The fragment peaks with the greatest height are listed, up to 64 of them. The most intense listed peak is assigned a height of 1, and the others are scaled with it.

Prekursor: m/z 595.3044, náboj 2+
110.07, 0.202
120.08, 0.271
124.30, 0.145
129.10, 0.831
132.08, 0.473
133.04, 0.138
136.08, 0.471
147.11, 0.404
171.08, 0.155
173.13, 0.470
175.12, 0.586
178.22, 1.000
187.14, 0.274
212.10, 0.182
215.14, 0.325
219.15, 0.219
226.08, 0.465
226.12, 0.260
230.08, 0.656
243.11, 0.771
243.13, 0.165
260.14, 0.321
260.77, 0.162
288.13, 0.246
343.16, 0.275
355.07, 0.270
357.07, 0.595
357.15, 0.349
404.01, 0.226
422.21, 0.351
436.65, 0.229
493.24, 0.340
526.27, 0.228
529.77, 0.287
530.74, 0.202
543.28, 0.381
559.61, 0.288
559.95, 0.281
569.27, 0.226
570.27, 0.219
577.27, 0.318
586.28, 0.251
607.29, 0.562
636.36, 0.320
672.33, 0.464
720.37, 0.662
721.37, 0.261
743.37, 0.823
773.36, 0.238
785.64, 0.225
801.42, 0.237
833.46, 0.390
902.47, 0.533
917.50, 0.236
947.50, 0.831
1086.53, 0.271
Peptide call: NQNLINAC(+71.04)TK
Confidence: 0.75
Peak annotations:
  129.10 y1-H2O
  147.11 y1
  226.08 b2-NH3
  243.11 b2
  357.15 b3
  422.21 y3
  493.24 y4
  529.77 y9-NH3++
  607.29 y5
  720.37 y6
  833.46 y7
  947.50 y8

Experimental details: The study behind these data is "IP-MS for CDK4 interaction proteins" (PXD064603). Sample species: Homo sapiens. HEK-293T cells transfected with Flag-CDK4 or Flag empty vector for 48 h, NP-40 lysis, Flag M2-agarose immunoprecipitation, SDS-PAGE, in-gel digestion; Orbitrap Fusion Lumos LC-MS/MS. Sample conditions: strain: HEK-293T; material: cells; genotype: Flag empty vector; treatment: anti-Flag immunoprecipitation; time: 48 h after transfection; extract: Flag M2-agarose pull-down, SDS-PAGE. Protein digestion was performed with trypsin. Instrument used: Orbitrap Fusion Lumos. Fragmentation used: HCD.